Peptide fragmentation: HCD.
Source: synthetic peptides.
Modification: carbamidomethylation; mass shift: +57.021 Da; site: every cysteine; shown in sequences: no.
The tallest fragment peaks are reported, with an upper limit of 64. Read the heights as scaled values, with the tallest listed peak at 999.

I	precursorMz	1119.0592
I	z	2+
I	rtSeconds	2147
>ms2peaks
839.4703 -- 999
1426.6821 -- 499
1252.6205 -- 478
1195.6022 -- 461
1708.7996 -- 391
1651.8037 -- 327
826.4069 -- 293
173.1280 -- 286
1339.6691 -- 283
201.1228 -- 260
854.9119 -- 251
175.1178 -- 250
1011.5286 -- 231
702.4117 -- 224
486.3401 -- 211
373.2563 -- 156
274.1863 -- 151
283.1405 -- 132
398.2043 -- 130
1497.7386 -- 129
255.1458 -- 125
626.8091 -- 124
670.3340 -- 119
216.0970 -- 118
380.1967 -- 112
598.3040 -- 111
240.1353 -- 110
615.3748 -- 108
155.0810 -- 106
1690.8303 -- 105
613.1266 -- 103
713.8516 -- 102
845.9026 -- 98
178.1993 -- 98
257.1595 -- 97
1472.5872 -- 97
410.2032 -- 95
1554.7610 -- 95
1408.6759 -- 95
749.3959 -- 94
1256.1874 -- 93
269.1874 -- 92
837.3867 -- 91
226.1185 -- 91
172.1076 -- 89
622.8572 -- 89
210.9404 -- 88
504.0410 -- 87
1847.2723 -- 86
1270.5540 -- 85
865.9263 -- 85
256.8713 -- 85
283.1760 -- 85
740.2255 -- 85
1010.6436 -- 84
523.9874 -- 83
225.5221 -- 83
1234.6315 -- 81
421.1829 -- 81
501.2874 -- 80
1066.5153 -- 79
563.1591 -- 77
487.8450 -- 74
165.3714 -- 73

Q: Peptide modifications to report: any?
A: None to report.

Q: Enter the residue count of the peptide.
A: Number of residues: 24.

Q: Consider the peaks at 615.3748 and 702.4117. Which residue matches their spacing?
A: The observed gap, 87.0369, agrees with the residue mass of serine (S), 87.0320.

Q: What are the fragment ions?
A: y1 +R (175.1178), y2 +V (274.1863), y3 +V (373.2563), y4 +L (486.3401), y5 +E (615.3748), y6 +S (702.4117), y7 +H (839.4703), y9 +GD (1011.5286), y11 +PS (1195.6022), y12 +G (1252.6205), y12²⁺ (626.8091), y13 +S (1339.6691), y13²⁺ (670.3340), y14 +S (1426.6821), y14²⁺ (713.8516), y15 +A (1497.7386), y16 +G (1554.7610), y17 +P (1651.8037), y17²⁺ (826.4069), y18 +G (1708.7996), y18²⁺ (854.9119), b2 +SL (201.1228), y2-NH3 (257.1595), y12-H2O (1234.6315), y14-H2O (1408.6759), y18-H2O (1690.8303), y18-H2O²⁺ (845.9026), b5-H2O (398.2043), a2 (173.1280), internal-GP (155.0810), internal-AGS (216.0970), internal-PGA (226.1185), internal-GPGA (283.1405)

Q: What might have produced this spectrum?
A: SLAGSLGPGASSGPSGDHSELVVR
How sure: 0.99

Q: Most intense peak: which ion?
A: The ion at m/z 839.4703 is y7, corresponding to the last 7 residues (HSELVVR), charge 1+.

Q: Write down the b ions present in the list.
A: b2.